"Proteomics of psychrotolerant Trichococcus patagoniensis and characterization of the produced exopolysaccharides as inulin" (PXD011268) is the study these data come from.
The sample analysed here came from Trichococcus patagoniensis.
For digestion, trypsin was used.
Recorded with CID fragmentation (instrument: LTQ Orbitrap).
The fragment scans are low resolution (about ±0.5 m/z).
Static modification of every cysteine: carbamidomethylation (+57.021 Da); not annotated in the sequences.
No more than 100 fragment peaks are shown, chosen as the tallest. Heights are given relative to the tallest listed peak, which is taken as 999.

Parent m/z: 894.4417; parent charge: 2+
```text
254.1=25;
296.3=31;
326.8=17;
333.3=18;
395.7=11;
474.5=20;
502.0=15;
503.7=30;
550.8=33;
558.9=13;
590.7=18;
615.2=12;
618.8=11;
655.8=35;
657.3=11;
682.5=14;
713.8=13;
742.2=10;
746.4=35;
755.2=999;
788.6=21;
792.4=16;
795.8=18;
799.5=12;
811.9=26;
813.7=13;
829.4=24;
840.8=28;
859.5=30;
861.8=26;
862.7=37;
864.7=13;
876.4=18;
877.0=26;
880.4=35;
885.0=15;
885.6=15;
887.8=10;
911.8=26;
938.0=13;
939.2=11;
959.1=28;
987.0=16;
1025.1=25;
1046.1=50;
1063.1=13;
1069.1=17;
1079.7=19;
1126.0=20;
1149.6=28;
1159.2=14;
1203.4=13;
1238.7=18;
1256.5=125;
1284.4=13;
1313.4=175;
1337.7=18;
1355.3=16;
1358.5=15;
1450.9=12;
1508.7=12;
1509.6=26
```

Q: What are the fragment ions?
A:
- y14-H2O^2, 746.4
- y14^2, 755.2
- b8, 829.4
- y8, 959.1
- y11, 1256.5
- y12, 1313.4
- y14, 1509.6

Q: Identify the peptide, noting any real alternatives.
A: FMPVGPISYYEAGQTK
Est. probability: 0.99

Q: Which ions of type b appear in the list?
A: b8.

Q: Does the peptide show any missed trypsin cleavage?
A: There are none.

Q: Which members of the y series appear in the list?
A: y8, y11, y12 and y14.